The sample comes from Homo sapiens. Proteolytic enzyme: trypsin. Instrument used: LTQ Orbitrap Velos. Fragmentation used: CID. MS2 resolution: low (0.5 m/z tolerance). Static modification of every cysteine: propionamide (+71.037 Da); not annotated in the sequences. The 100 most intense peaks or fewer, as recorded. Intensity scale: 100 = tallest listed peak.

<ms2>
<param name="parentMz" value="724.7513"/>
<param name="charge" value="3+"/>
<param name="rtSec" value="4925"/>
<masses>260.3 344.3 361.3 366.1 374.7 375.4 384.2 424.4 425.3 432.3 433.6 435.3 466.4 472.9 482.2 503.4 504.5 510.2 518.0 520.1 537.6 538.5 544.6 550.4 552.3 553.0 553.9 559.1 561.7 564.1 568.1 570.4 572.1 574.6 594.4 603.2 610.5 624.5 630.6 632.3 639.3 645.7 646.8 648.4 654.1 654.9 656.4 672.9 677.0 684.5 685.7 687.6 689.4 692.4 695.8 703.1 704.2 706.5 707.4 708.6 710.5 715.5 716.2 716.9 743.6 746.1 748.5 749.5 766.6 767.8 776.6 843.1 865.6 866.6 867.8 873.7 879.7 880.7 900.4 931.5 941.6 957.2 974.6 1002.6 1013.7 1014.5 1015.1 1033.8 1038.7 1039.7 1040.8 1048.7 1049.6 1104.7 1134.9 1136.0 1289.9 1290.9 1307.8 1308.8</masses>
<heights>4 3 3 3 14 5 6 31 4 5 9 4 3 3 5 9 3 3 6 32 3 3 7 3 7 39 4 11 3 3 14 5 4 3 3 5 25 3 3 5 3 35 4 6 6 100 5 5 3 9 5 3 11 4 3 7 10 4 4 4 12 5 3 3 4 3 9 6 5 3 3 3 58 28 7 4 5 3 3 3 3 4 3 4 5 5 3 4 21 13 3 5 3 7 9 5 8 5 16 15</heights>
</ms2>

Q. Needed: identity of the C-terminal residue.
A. K (lysine).

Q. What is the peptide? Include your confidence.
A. RPLVQATVPATPEQPVLDLK - 99%

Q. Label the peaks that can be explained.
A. [(260.3, "y2"), (375.4, "y3"), (684.5, "y6"), (941.6, "y8"), (1038.7, "y9"), (520.1, "y9++"), (1307.8, "y12"), (704.2, "y13++"), (466.4, "b4"), (594.4, "b5"), (766.6, "b7"), (865.6, "b8"), (433.6, "b8++"), (1033.8, "b10"), (1134.9, "b11"), (568.1, "b11++"), (843.1, "b16++"), (1013.7, "b19++"), (645.7, "y12-H2O++"), (648.4, "b6-NH3"), (748.5, "b7-H2O"), (424.4, "b8-H2O++"), (559.1, "b11-H2O++"), (685.7, "y6 M+1"), (767.8, "b7 M+1"), (866.6, "b8 M+1"), (1039.7, "y9 M+1"), (1136.0, "b11 M+1"), (1308.8, "y12 M+1")]

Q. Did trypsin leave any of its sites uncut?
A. No missed sites.

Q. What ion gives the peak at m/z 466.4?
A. At m/z 466.4: b4, corresponding to the first 4 residues (RPLV), charge 1+.

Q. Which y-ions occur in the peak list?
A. y2, y3, y6, y8, y9, y12 and y13.

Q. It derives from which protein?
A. Putative cytochrome b-c1 complex subunit Rieske-like protein 1 (UQCRFS1P1, P0C7P4), residues 36 to 55 (shared; other genes: 1).